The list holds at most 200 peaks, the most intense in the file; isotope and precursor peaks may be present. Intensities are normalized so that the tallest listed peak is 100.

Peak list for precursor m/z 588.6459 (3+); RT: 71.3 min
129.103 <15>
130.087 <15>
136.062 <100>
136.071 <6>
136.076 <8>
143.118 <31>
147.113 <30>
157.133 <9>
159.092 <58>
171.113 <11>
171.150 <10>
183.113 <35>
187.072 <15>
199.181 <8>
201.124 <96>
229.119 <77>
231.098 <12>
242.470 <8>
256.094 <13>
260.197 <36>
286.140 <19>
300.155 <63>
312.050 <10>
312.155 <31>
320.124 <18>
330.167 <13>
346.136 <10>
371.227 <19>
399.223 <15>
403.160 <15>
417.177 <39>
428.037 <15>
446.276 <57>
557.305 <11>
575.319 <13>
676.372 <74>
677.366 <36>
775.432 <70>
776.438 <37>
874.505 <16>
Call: IDAVFGDTAVVTEWLK
Assignment confidence: 0.99
Mods: none
Error: +1.0 ppm
Matched intensity: 76%
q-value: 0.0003
Marked peaks: 147.113 [y1] | 260.197 [y2] | 446.276 [y3] | 575.319 [y4] | 676.372 [y5] | 775.432 [y6] | 874.505 [y7] | 229.119 [b2] | 300.155 [b3] | 399.223 [b4] | 129.103 [y1-H2O] | 130.087 [y1-NH3] | 557.305 [y4-H2O] | 201.124 [a2] | 371.227 [a4] | 143.118 [internal AV-CO] | 171.113 [internal AV] | 187.072 [internal DA] | 231.098 [internal TE] | 286.140 [internal DAV] | 312.155 [internal VTE-H2O] | 320.124 [internal FGD] | 330.167 [internal VTE] | 417.177 [internal TEW] | 159.092 [imm. W] | 776.438 [y6 isotope]

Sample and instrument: Source organism: Klebsiella pneumoniae. Sample conditions: extract: phosphopeptide enrichment. Digestion protease: trypsin. The mass spectrometer was TripleTOF 5600.